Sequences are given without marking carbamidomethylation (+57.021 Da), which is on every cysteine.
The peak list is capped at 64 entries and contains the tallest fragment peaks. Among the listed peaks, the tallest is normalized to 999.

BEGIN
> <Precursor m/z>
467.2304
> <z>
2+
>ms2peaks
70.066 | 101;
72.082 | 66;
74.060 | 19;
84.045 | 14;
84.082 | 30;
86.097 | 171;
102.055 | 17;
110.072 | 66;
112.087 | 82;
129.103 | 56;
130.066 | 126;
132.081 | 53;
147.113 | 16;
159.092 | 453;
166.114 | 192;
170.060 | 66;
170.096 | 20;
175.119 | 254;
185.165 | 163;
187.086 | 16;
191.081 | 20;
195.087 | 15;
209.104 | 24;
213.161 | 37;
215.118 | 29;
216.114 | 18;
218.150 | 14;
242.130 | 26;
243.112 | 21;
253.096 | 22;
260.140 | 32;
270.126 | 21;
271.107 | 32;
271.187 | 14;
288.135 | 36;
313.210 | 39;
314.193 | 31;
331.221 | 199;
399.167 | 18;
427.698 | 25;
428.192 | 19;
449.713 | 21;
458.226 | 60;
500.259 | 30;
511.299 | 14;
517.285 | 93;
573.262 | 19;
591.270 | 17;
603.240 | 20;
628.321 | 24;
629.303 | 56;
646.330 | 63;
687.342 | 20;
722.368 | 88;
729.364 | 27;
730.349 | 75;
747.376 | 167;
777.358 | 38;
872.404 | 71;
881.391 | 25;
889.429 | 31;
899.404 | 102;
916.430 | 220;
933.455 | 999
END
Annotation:
m/z 175.119: y1
m/z 331.221: y2
m/z 517.285: y4
m/z 646.330: y5
m/z 747.376: y6
m/z 288.135: b2
m/z 603.240: b5
m/z 313.210: y2-H2O
m/z 314.193: y2-NH3
m/z 500.259: y4-NH3
m/z 628.321: y5-H2O
m/z 629.303: y5-NH3
m/z 729.364: y6-H2O
m/z 730.349: y6-NH3
m/z 270.126: b2-H2O
m/z 399.167: b3-H2O
m/z 260.140: a2
m/z 458.226: precursor-H2O²⁺
m/z 933.455: precursor
m/z 74.060: Imm-T
m/z 84.045: Imm-E-H2O
m/z 102.055: Imm-E
m/z 112.087: Imm-R-NH3
m/z 159.092: Imm-W
ID: WTEADRR (near certain, 99%)
Modifications: none | Precursor error: -0.2 ppm | Intensity explained: 57% | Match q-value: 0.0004 | Protein: NlpC/P60 domain-containing protein (SRIMR7_26005, A0ABY3Z630) | Position in protein: 402-408 | Taxon: Streptomyces rimosus | Residues whose order the peaks leave open: A4-D5

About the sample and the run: Biological source: Streptomyces rimosus subsp. rimosus. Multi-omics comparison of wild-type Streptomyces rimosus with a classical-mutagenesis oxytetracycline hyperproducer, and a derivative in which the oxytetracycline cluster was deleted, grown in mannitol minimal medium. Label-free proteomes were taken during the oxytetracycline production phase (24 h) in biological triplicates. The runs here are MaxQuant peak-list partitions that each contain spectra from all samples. Cleavage enzyme: trypsin. The instrument used was Q Exactive HF. Fragment peaks have been charge-reduced to 1+ wherever their charge could be determined.